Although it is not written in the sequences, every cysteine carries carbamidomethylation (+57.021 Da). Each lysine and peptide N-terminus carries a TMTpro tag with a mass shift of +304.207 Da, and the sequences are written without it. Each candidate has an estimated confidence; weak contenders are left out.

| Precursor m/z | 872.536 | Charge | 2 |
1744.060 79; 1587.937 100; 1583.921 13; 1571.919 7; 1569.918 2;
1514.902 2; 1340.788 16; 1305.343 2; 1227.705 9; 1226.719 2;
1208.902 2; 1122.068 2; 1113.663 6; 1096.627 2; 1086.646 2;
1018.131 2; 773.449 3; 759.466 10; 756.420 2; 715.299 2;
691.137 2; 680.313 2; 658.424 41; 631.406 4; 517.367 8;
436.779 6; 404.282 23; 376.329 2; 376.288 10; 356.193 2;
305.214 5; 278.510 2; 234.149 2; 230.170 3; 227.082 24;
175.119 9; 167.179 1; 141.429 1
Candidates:
1. VLNQLVDASVLLR | 0.99
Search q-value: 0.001
Fragment ions: 175.119 y1, 658.424 y6, 773.449 y7, 1113.663 y10, 1227.705 y11, 1340.788 y12, 404.282 b1, 517.367 b2, 631.406 b3, 759.466 b4, 1086.646 b7, 756.420 y7-NH3, 1096.627 y10-NH3, 376.288 a1, 1744.060 prec, 356.193 int(LNQ), 305.214 whole tag

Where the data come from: Proteolysis: trypsin. Measurements were performed with Orbitrap Exploris 480 as the instrument. Note that fragments of known charge are reported as if singly charged.